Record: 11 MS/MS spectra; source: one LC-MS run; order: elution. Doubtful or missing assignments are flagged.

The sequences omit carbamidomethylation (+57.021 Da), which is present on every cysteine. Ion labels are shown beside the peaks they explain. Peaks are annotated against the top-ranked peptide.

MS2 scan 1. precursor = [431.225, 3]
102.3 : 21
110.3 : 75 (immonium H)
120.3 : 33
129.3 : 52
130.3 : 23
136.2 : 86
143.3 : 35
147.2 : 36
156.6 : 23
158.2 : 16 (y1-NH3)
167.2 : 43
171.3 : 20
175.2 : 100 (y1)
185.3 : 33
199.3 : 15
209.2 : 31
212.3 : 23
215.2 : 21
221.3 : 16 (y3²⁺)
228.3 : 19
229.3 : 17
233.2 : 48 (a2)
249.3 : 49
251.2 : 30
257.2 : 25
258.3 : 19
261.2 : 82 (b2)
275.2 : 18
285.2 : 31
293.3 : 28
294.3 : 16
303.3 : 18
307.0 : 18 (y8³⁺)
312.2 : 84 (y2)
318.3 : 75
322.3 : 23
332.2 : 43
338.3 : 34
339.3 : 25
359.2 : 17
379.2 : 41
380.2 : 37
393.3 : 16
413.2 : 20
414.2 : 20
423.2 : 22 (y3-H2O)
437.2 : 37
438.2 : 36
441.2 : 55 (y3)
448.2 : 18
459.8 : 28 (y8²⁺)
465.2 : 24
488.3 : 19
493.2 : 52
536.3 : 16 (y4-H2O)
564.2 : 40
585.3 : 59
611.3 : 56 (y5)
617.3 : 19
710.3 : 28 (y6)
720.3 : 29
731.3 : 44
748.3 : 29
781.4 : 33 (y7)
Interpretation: EMLHAVGLEHR, 0.99

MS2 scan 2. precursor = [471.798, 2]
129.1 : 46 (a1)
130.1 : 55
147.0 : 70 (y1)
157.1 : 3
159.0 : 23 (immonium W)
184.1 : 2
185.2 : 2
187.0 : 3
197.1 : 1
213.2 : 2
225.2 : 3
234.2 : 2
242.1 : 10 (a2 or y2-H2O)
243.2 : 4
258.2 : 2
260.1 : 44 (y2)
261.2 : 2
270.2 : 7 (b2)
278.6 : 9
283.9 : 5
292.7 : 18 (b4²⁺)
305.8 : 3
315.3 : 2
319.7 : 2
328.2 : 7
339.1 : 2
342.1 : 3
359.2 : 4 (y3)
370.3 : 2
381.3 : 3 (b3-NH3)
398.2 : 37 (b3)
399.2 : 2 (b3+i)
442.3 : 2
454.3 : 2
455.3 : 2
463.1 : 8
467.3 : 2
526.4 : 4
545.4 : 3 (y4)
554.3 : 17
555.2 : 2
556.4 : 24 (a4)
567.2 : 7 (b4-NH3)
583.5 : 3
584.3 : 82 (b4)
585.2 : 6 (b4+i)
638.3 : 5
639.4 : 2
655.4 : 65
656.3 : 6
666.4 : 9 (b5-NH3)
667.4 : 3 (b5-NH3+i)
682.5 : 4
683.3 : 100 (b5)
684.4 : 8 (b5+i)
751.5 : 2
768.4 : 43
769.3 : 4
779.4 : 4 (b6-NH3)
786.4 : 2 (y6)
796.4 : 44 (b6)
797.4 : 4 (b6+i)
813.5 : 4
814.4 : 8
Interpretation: RLQWVLK, 0.99

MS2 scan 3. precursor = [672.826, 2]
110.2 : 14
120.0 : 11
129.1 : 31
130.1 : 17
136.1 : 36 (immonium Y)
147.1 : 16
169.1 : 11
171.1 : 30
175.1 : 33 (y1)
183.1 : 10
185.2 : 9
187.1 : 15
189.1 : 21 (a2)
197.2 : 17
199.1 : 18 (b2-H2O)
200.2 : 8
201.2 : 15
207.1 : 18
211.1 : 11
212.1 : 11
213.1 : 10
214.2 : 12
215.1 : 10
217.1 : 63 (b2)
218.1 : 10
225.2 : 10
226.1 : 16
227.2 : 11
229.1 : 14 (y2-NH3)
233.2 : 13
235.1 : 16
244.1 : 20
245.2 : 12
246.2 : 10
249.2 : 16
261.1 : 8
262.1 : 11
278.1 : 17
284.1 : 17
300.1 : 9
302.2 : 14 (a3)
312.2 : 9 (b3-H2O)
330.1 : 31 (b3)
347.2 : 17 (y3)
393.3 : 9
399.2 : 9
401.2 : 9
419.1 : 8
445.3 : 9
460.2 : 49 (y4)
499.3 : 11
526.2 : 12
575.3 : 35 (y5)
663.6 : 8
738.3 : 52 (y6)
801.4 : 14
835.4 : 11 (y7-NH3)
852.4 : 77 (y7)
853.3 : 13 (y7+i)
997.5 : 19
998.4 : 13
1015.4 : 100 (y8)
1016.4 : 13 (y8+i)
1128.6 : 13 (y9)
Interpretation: TDIYNYDLTAR, 0.99

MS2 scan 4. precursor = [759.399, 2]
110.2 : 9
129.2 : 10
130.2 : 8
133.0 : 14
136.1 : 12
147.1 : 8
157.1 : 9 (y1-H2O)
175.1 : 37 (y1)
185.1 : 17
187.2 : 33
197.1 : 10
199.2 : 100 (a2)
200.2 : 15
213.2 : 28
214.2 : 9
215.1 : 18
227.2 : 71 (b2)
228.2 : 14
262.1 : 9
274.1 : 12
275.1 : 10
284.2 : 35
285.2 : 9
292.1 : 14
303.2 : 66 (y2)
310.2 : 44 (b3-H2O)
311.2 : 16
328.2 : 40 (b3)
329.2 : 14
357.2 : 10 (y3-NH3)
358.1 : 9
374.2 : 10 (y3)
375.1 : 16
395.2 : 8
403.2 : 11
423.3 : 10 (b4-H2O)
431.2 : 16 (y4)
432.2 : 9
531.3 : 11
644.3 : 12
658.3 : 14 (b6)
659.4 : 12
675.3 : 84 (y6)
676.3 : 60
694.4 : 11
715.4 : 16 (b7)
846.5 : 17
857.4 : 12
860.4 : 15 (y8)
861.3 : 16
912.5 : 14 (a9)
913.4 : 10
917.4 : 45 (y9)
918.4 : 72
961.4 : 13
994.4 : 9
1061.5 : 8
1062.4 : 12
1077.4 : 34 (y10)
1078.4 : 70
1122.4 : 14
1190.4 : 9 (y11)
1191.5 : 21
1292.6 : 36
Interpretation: ILTLCGGQPFGAQR, 0.99

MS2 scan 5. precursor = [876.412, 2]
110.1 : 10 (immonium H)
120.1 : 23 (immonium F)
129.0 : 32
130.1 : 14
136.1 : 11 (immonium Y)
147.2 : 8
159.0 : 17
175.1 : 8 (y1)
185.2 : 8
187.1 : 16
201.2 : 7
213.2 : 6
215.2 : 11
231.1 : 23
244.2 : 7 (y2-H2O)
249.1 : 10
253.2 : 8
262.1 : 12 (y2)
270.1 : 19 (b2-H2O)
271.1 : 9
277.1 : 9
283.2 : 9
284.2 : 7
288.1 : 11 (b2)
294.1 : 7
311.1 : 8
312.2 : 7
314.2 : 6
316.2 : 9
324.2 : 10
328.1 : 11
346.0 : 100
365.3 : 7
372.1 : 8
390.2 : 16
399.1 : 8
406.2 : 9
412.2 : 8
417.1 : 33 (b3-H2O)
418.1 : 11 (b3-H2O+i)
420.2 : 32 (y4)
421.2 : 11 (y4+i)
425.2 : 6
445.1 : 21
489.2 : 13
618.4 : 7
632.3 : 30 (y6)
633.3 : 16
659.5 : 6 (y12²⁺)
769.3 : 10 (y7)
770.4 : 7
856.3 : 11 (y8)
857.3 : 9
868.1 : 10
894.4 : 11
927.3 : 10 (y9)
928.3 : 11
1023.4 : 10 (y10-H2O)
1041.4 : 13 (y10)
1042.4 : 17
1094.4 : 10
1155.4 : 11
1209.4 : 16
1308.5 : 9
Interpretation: WTFYLNASHPDTGSR, 0.99

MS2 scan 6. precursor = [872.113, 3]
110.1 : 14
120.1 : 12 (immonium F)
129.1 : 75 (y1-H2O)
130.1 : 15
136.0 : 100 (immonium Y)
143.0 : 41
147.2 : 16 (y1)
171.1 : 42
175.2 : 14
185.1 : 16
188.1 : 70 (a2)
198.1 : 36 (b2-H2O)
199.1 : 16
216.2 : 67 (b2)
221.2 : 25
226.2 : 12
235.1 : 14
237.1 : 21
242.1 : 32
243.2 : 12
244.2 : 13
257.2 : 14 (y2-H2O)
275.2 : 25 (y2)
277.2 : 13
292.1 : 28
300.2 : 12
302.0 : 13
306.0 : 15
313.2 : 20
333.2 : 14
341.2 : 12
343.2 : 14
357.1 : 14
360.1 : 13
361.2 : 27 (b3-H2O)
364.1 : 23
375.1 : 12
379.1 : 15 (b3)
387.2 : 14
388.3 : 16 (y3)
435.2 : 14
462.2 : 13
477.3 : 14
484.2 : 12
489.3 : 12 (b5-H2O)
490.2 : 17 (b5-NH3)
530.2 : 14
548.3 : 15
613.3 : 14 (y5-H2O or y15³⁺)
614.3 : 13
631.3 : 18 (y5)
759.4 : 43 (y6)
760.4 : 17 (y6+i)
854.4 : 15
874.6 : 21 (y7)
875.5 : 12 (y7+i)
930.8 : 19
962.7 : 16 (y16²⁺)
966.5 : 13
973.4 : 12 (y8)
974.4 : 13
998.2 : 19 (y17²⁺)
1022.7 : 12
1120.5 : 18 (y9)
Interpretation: NTYGALASM[Oxidation]ELAQQFVDKNELKK, 0.99

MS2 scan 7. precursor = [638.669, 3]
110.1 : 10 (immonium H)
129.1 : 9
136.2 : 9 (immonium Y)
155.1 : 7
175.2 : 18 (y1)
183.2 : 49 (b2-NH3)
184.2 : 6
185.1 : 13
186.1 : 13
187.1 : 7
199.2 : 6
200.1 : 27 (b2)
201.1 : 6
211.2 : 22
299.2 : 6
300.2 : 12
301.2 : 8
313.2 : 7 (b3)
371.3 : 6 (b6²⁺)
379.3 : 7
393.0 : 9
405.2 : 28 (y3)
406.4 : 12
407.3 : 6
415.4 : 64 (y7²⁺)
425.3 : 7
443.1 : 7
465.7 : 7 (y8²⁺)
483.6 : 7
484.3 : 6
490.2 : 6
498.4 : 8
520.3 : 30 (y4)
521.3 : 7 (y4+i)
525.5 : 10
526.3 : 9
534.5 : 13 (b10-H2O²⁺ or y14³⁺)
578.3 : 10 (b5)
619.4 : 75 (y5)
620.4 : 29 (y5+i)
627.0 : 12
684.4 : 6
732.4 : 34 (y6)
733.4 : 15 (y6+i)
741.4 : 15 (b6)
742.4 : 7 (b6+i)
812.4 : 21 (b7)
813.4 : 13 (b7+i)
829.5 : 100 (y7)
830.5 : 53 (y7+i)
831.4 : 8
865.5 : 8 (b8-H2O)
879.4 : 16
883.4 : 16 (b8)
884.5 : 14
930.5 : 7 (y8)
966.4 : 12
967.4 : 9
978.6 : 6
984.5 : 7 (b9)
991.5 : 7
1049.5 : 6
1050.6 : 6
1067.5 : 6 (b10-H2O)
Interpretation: AQLQHYAATTPIVDMVR, 0.99

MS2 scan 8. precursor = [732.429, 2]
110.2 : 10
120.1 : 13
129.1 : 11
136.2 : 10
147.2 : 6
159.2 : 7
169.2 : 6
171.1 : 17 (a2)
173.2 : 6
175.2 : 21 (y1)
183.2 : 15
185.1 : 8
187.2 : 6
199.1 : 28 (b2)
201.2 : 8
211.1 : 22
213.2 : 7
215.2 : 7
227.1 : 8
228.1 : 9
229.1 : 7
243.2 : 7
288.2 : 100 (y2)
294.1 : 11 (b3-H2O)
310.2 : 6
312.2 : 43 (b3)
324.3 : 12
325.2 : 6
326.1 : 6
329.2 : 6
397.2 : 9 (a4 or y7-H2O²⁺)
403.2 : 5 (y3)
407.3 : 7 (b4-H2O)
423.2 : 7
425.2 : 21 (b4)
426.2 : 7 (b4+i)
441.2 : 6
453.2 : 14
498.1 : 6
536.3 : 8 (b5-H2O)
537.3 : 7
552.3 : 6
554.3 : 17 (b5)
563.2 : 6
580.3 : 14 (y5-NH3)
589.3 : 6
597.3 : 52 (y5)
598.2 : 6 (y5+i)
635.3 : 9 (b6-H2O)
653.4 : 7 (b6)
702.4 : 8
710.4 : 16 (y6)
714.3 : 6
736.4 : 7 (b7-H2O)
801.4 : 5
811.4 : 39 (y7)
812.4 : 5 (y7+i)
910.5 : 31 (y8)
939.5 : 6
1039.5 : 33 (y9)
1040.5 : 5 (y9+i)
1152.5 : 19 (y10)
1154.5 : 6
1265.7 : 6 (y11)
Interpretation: TPLLEVTLPPDIR, 0.99

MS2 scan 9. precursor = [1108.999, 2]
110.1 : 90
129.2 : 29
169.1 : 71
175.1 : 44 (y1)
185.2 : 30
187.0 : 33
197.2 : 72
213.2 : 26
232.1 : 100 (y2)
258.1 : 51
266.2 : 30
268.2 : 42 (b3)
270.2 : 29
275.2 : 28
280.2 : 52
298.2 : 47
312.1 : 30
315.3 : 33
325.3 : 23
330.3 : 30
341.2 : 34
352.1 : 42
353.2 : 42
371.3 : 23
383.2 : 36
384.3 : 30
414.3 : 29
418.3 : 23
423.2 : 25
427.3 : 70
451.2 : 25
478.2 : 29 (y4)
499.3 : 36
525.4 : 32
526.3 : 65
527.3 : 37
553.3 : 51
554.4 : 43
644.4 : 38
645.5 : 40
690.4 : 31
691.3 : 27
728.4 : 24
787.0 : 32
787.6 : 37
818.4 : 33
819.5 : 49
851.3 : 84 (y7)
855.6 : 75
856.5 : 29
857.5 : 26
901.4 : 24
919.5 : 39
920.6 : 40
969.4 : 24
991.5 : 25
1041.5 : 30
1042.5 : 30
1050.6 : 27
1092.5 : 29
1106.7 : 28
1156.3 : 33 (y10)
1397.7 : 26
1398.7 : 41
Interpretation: GLPVTEVSDYTGFPEM[Oxidation]MDGR, 0.80 or GLPVTEVSDYTGFPEMM[Oxidation]DGR, 0.10

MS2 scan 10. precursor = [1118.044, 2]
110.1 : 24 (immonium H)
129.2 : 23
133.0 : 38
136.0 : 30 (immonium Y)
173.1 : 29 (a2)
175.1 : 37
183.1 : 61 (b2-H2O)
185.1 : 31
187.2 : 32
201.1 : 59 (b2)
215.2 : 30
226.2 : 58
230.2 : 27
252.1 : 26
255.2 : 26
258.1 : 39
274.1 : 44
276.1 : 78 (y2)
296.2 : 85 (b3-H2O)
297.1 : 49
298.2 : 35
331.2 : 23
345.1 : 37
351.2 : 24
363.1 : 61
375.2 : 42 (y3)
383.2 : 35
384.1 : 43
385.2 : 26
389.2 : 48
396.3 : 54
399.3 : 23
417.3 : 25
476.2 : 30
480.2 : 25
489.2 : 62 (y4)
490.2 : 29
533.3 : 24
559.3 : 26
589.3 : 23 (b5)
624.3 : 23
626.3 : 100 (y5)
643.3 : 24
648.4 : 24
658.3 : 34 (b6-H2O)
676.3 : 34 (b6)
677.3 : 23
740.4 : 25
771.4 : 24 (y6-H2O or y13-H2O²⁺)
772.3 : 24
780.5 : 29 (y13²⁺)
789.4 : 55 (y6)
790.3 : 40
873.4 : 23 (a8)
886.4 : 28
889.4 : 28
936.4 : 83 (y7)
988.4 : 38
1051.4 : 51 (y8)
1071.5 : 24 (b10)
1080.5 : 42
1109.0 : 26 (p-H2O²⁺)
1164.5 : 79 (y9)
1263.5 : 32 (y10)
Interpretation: VTLCDSPQAVLDFYHNVEK, 0.99

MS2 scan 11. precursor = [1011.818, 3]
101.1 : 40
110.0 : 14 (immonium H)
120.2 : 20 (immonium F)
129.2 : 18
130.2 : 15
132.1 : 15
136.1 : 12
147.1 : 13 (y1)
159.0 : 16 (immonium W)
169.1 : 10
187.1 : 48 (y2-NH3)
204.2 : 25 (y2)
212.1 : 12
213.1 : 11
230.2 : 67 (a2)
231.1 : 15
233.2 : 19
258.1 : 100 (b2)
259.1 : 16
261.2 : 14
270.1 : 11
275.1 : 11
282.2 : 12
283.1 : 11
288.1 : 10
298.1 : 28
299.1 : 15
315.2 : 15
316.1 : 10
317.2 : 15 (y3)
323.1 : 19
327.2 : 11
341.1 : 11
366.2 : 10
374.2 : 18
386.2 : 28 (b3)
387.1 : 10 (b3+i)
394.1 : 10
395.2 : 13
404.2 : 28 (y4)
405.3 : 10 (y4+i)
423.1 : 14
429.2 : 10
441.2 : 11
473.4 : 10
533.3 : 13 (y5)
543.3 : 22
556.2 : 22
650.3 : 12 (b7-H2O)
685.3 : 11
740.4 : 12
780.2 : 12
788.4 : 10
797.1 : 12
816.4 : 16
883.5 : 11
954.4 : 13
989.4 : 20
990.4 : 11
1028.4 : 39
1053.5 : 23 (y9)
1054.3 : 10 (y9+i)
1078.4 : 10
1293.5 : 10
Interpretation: AWQPGGAGTDFLTEAHLDLPM[Oxidation]EFESIGK, 0.90

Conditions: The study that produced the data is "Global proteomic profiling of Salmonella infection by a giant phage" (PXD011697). Species of origin: Salmonella phage SPN3US. Conditions of this sample: material: cells; medium: M9CA medium with glucose. Cleavage enzyme: trypsin. Analysis was carried out on Orbitrap Fusion Lumos. Low-resolution MS/MS; allow 0.5 m/z on fragment masses.